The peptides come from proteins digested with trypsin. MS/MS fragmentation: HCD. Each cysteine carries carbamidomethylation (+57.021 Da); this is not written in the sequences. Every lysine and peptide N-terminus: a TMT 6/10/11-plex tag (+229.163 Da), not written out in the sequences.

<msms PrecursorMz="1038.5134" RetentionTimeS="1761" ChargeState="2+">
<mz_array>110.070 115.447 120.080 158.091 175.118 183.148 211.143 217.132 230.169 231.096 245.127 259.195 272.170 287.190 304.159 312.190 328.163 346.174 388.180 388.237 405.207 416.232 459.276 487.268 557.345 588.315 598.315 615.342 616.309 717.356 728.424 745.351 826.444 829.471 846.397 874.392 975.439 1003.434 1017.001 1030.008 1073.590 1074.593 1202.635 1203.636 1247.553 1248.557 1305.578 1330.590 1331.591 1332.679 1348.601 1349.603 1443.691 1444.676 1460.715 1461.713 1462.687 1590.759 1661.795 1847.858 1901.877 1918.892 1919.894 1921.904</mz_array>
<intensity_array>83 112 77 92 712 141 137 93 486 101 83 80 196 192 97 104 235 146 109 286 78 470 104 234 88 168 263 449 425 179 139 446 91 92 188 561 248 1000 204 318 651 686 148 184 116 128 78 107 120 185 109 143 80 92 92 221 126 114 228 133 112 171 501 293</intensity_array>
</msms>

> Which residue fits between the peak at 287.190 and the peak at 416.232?
The spacing of 129.042 matches glutamate (E), whose residue mass is 129.043.

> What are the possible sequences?
  GEAEEEEPFTLPLTER (99%)

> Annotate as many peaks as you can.
1003.434 (b7); 175.118 (y1); 1074.593 (y9 13C); 1073.590 (y9); 874.392 (b6); 230.169 (tag ion); 416.232 (b2); 615.342 (y5); 745.351 (b5); 616.309 (b4); 1030.008 (precursor-NH3^2+); 388.237 (a2); 598.315 (y5-NH3); 975.439 (a7); 328.163 (PFT-H2O internal); 487.268 (b3); 287.190 (b1); 846.397 (a6); 1203.636 (y10 13C); 717.356 (a5); 588.315 (a4); 1202.635 (y10); 346.174 (PFT internal); 1349.603 (b10 13C); 183.148 (LP-CO internal); 728.424 (y6); 211.143 (LP internal); 1248.557 (b9 13C); 1331.591 (b10-H2O 13C); 1247.553 (b9); 388.180 (y3-NH3); 1348.601 (b10); 1330.590 (b10-H2O); 459.276 (a3); 312.190 (TLP internal); 231.096 (TE internal); 304.159 (y2); 217.132 (PF-CO internal); 158.091 (y1-NH3); 829.471 (y7); 1460.715 (y12); 245.127 (PF internal); 259.195 (a1); 405.207 (y3); 120.080 (imm(F))

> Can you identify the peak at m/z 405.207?
Peak m/z 405.207 -> y3: the last 3 residues (TER), charge 1+.

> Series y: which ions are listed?
y1, y2, y3, y5, y6, y7, y9, y10 and y12.